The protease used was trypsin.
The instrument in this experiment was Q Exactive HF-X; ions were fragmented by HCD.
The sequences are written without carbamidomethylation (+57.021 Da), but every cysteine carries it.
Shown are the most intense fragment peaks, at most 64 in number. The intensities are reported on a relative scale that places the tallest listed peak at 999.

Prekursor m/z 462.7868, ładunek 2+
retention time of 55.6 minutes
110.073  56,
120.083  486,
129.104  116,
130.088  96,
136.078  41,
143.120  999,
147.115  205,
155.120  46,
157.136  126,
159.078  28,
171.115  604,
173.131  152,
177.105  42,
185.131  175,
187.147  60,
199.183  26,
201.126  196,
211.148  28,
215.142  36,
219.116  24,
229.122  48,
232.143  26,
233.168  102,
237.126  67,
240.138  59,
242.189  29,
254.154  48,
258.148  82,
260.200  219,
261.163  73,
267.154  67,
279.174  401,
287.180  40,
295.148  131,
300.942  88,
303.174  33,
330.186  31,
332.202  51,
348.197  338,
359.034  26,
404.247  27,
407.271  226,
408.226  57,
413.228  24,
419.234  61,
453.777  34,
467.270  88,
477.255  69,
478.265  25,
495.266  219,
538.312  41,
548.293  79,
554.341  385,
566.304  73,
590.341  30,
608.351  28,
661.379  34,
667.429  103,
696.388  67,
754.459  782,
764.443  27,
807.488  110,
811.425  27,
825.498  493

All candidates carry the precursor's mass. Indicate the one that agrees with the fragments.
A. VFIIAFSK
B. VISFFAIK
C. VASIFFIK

Pick C, VASIFFIK.

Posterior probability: 0.99
Annotation: imm. F 120.083, y1-H2O 129.104, y1-NH3 130.088, a2 143.120, y1 147.115, internal AS 159.078, b2 171.115, internal SI-CO 173.131, internal SI 201.126, internal IF-CO 233.168, b3-H2O 240.138, y2-H2O 242.189, b3 258.148, y2 260.200, internal IF 261.163, internal FF-CO 267.154, internal FF 295.148, internal SIF-H2O 330.186, internal SIF 348.197, y7-H2O^2 404.247, y3 407.271, internal ASIF 419.234, parent-H2O^2 453.777, internal SIFF 495.266, y4 554.341, y5 667.429, y6 754.459, y7-H2O 807.488, y7 825.498